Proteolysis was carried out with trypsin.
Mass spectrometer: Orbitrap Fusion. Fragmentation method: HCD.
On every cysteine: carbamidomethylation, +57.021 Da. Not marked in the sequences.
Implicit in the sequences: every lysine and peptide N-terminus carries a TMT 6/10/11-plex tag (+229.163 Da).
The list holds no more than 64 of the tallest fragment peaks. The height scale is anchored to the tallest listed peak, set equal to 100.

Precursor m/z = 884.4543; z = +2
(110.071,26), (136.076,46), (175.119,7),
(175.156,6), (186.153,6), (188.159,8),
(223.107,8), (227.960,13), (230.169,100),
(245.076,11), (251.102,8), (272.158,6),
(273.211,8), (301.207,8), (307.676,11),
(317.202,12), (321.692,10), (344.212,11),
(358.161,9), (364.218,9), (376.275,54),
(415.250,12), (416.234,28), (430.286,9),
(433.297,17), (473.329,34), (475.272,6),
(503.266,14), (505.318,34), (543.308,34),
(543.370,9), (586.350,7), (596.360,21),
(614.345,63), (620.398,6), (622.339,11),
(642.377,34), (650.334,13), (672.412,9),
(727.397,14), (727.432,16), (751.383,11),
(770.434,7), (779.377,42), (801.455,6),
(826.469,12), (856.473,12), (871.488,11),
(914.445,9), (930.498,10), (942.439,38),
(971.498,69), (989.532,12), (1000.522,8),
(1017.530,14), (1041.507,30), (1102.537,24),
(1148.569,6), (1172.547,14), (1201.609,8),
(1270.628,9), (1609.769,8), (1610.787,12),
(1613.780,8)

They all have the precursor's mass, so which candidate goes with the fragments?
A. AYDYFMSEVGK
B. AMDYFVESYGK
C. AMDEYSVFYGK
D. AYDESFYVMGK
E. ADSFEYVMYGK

E - ADSFEYVMYGK. b and y ions with a match: 3 for A, 5 for B, 5 for C, 5 for D and 14 for E.

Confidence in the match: 0.99
Peak labels: 136.08 (imm(Y)); 230.17 (cleaved tag); 273.21 (a1); 301.21 (b1); 376.28 (y1); 416.23 (b2); 433.30 (y2); 475.27 (a3); 503.27 (b3); 596.36 (y3); 622.34 (a4); 650.33 (b4); 727.40 (y4); 751.38 (a5); 779.38 (b5); 826.47 (y5); 914.45 (a6); 942.44 (b6); 989.53 (y6); 1041.51 (b7); 1172.55 (b8)